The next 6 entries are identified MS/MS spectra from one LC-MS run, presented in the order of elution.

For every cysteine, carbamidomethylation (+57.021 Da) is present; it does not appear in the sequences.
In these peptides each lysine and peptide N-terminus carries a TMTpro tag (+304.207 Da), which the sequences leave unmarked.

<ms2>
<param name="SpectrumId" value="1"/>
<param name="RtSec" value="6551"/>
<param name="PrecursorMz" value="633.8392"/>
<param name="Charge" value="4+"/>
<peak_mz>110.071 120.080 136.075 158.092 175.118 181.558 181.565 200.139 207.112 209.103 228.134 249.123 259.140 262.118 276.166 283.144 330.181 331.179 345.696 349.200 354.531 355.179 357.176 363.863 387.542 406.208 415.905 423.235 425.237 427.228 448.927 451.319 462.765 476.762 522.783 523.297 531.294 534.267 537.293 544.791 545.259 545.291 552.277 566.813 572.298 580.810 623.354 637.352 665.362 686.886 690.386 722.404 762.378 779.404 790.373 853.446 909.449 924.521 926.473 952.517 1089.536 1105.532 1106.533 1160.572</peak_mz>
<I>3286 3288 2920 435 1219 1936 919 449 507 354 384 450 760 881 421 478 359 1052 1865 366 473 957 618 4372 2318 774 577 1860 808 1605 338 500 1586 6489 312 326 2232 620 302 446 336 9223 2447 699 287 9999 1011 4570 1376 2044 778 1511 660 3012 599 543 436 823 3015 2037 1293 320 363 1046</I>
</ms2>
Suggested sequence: RNDYVHALVAYFNIEFTR
Conf.: high
Other possibilities: none
Matched intensity: 83%
Backbone bonds with an ion: 15 of 17
Species: Homo sapiens
Annotation: 110.071 immonium H, 120.080 immonium F, 136.075 immonium Y, 158.092 y(1)-NH3, 175.118 y(1), 200.139 int NI-CO, 209.103 int HA, 228.134 int NI, 249.123 int FT, 259.140 y(2)-NH3, 262.118 int FN, 276.166 y(2), 345.696 b(3) 2+, 357.176 int NIE, 363.863 b(6) 3+, 387.542 b(7) 3+, 406.208 y(3)-NH3, 423.235 y(3), 425.237 b(8) 3+, 427.228 b(4) 2+, 476.762 b(5) 2+, 534.267 y(4)-H2O, 545.291 b(6) 2+, 552.277 y(4), 572.298 b(7)-NH3 2+, 580.810 b(7) 2+, 637.352 b(8) 2+, 665.362 y(5), 686.886 b(9) 2+, 690.386 b(3), 722.404 b(10) 2+, 762.378 y(6)-NH3, 779.404 y(6), 853.446 b(4), 909.449 y(7)-NH3, 924.521 a(5), 926.473 y(7), 952.517 b(5), 1089.536 y(8), 1160.572 y(9)

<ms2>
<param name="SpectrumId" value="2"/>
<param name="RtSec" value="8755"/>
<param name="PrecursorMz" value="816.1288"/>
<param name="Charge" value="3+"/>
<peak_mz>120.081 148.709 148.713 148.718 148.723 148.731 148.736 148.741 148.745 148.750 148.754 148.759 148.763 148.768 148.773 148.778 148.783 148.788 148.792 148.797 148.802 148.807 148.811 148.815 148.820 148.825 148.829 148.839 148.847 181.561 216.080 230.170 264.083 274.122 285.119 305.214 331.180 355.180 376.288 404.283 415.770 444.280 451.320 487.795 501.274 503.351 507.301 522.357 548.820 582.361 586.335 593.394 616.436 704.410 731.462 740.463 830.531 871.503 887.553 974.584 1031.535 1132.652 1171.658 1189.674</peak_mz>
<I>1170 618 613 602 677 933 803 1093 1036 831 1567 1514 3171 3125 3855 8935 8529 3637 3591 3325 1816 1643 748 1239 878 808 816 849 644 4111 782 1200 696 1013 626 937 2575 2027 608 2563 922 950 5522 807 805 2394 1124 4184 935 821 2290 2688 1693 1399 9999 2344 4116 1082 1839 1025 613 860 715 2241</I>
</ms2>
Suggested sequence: VVLDVGSGTGILCMFAAK
Conf.: high
Other possibilities: none
Matched intensity: 37%
Backbone bonds with an ion: 15 of 17
Species: Homo sapiens
Annotation: 120.081 immonium F, 305.214 whole tag, 376.288 a(1), 404.283 b(1), 451.320 y(1), 503.351 b(2), 522.357 y(2), 593.394 y(3), 616.436 b(3), 731.462 b(4), 740.463 y(4), 830.531 b(5), 871.503 y(5), 887.553 b(6), 974.584 b(7), 1031.535 y(6), 1132.652 b(9), 1171.658 b(10)-H2O, 1189.674 b(10)

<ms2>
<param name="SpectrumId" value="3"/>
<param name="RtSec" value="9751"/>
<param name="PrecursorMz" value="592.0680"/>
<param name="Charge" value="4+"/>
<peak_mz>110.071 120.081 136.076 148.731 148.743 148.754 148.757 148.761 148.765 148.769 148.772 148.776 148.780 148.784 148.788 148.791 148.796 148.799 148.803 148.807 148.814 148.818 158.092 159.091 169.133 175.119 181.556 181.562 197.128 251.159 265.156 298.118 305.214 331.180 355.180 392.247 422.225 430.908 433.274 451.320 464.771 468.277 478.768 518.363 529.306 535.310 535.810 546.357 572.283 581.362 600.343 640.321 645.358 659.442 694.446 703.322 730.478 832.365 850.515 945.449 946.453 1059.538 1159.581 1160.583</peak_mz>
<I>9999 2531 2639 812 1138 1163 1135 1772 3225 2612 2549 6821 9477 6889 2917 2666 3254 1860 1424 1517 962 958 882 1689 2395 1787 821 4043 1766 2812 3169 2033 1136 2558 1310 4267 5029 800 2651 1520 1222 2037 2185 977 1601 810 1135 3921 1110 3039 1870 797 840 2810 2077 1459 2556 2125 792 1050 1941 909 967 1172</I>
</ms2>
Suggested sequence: SHAWGILHTLLEMFSYR
Conf.: high
Other possibilities: none
Matched intensity: 33%
Backbone bonds with an ion: 12 of 16
Species: Homo sapiens
Annotation: 110.071 immonium H, 120.081 immonium F, 136.076 immonium Y, 158.092 y(1)-NH3, 159.091 immonium W, 175.119 y(1), 265.156 b(2) 2+, 305.214 whole tag, 392.247 b(1), 422.225 b(5) 2+, 478.768 b(6) 2+, 529.306 b(2), 535.310 b(7) 2+, 572.283 y(4), 600.343 b(3), 645.358 b(9)-H2O 2+, 703.322 y(5), 832.365 y(6), 945.449 y(7), 1159.581 y(9), 1160.583 y(9) 13C

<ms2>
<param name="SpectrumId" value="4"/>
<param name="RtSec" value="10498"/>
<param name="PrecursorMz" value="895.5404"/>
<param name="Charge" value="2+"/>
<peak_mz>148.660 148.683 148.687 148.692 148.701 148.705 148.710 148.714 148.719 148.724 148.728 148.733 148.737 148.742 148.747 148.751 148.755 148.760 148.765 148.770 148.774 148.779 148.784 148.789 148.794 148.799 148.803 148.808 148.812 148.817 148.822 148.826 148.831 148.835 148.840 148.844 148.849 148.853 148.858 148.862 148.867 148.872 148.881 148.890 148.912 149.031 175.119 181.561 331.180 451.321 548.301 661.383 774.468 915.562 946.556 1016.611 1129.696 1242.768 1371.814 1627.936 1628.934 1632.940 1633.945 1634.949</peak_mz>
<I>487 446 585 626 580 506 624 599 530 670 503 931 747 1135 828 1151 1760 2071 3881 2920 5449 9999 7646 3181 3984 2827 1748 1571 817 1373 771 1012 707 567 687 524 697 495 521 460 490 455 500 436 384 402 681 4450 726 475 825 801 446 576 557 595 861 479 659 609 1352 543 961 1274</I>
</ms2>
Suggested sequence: NEILTAILASLTAR
Conf.: fairly high
Other possibilities: none
Matched intensity: 8%
Backbone bonds with an ion: 7 of 13
Species: Homo sapiens
Annotation: 175.119 y(1), 548.301 b(2), 661.383 b(3), 774.468 b(4), 915.562 y(9), 946.556 b(6), 1016.611 y(10), 1129.696 y(11), 1242.768 y(12), 1371.814 y(13)

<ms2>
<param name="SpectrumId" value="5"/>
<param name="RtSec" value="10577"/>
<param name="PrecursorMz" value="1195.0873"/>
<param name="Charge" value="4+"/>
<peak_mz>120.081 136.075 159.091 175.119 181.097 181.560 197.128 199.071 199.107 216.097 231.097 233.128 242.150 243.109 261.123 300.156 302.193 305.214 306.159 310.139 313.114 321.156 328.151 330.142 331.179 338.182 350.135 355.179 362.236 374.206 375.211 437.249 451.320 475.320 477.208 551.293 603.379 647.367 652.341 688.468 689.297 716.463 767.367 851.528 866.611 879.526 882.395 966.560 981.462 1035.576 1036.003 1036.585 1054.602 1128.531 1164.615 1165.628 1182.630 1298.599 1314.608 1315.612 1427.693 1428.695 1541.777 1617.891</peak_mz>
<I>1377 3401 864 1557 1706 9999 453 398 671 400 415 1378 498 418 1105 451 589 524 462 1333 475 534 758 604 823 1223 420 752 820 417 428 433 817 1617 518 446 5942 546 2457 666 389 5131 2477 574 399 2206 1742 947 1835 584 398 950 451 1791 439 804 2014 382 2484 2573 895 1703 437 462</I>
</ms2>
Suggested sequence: GLQLYSSEPTEPYLSSQNYGELFSNQIIWFVDDTNVYR
Conf.: fairly high
Other possibilities: none
Matched intensity: 73%
Backbone bonds with an ion: 18 of 37
Species: Homo sapiens
Annotation: 120.081 immonium F, 136.075 immonium Y, 159.091 immonium W, 175.119 y(1), 181.097 int PT-H2O, 199.107 int PT, 216.097 int SQ, 231.097 int TE, 233.128 int PY-CO, 242.150 int LQ, 243.109 int QN, 261.123 int PY, 300.156 int GEL, 305.214 whole tag, 310.139 int EPT-H2O, 321.156 y(2)-NH3, 328.151 int EPT, 330.142 int SQN, 338.182 y(2), 350.135 int YGE, 362.236 b(1), 374.206 int PYL, 437.249 y(3), 475.320 b(2), 477.208 int FSNQ, 551.293 y(4), 603.379 b(3), 652.341 y(5), 688.468 a(4), 716.463 b(4), 767.367 y(6), 851.528 a(5), 879.526 b(5), 882.395 y(7), 966.560 b(6), 981.462 y(8), 1035.576 b(7)-H2O, 1128.531 y(9), 1164.615 b(8)-H2O, 1182.630 b(8), 1314.608 y(10), 1315.612 y(10) 13C, 1427.693 y(11)

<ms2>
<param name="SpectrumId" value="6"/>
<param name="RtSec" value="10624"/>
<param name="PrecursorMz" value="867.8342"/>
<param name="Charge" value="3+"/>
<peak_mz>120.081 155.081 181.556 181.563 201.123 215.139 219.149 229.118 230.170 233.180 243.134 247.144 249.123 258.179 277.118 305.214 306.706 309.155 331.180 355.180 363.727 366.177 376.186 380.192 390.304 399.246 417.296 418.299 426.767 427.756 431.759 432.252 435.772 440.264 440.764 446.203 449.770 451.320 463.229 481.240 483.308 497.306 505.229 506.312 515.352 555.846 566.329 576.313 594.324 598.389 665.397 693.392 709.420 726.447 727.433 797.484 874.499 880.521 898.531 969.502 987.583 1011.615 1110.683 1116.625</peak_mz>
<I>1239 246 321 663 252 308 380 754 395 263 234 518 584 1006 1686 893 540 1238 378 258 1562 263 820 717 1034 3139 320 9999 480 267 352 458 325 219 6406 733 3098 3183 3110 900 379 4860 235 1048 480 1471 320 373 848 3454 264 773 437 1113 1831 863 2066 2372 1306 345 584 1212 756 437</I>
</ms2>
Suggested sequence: IPPNATLVFEVELFEFK
Conf.: high
Other possibilities: none
Matched intensity: 55%
Backbone bonds with an ion: 13 of 16
Species: Homo sapiens
Annotation: 120.081 immonium F, 201.123 int EV-CO, 215.139 int TL, 219.149 int VF-CO, 229.118 int EV, 243.134 int EL, 247.144 int VF, 249.123 int FE-CO, 277.118 int FE, 305.214 whole tag, 309.155 int PPN, 376.186 int VFE, 380.192 int PPNA, 390.304 a(1), 418.299 b(1), 451.320 y(1), 481.240 int PPNAT, 505.229 int FEVE, 515.352 b(2), 594.324 int PPNATL, 598.389 y(2), 709.420 b(4)-NH3, 726.447 b(4), 727.433 y(3), 797.484 b(5), 874.499 y(4), 880.521 b(6)-H2O, 898.531 b(6), 987.583 y(5), 1011.615 b(7), 1110.683 b(8), 1116.625 y(6)

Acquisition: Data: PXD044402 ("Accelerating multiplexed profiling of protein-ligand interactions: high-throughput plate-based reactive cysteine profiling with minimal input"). Species: Homo sapiens. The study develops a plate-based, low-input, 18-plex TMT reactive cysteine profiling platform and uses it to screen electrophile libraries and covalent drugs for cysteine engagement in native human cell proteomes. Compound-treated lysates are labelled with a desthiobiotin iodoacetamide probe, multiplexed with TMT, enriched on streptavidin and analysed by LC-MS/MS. Conditions of this sample: strain: HEK293T; material: cell lysate; extract: DBIA-labelled cysteine peptides, streptavidin enrichment. enzyme=trypsin. How were the spectra acquired? On Orbitrap Eclipse, using HCD.